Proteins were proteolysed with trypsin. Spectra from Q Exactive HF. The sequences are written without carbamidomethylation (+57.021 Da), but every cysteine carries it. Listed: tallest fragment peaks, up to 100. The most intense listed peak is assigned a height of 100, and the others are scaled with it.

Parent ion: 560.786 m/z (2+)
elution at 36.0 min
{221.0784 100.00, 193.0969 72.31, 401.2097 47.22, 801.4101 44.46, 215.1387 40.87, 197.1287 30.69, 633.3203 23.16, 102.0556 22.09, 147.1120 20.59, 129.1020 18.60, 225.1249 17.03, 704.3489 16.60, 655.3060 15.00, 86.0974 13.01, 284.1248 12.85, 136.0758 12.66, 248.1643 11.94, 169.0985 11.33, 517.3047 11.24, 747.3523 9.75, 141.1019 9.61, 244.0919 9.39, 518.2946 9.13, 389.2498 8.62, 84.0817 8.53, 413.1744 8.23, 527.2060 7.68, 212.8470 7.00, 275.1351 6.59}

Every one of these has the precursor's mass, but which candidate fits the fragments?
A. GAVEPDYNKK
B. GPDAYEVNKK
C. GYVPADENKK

C, GYVPADENKK. How many b and y ions match? 2 for A, 2 for B and 7 for C.

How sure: 99%
Ions assigned: 147.1120 = y1 | 389.2498 = y3 | 518.2946 = y4 | 633.3203 = y5 | 704.3489 = y6 | 801.4101 = y7 | 401.2097 = y7(2+) | 129.1020 = y1-H2O | 193.0969 = a2 | 141.1019 = int. PA-CO | 169.0985 = int. PA | 197.1287 = int. VP | 244.0919 = int. EN | 284.1248 = int. PAD | 527.2060 = int. PADEN | 655.3060 = int. PADENK | 84.0817 = Imm-K-NH3 | 102.0556 = Imm-E | 136.0758 = Imm-Y